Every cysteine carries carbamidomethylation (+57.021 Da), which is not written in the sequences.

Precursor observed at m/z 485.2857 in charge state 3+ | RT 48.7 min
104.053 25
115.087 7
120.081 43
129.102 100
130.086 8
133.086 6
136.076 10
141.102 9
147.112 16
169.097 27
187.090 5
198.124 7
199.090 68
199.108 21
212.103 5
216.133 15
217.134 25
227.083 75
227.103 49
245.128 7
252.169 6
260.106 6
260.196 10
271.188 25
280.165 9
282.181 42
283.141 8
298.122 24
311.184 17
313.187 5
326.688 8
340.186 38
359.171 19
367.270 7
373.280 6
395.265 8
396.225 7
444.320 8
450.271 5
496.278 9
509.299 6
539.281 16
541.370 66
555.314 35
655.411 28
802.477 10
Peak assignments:
m/z 129.102: y1-H2O
m/z 541.370: y5
m/z 120.081: imm F
m/z 282.181: int. PAL
m/z 340.186: int. PEL
m/z 555.314: b5
m/z 655.411: y6
m/z 271.188: y5(2+)
m/z 199.108: b2-NH3
m/z 359.171: int. PFN
m/z 147.112: y1
m/z 216.133: b2
m/z 260.196: y2
m/z 802.477: y7
m/z 444.320: y4
m/z 326.688: b6(2+)
m/z 395.265: int. PALL
m/z 283.141: int. NPA
m/z 130.086: y1-NH3
m/z 396.225: int. NPAL
m/z 198.124: b2-H2O
m/z 373.280: y3
m/z 450.271: y8(2+)
m/z 313.187: b3
Plausible peptides:
1. SKPELPFNPALLK [near certain]
Modifications: none | Elemental formula: C69H112N16O18 | Calculated mass: 1452.8341 Da | Error: +0.8 ppm | Intensity explained: 56% | Cleavages seen: 10 of 12 | Organism: Caulobacter vibrioides | Cleavage: one end was not made by the enzyme | Order taken from the database: S1-K2, E4-L5

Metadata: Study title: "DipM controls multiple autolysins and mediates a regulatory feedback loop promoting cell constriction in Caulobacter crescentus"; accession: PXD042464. The sample is from Caulobacter vibrioides. Recorded for this sample: strain: NA1000 derivative; material: cells; extract: anti-FLAG co-immunoprecipitation after formaldehyde crosslinking. The protease here was trypsin. Mass spectrometer: Q Exactive Plus. Fragmentation method: HCD.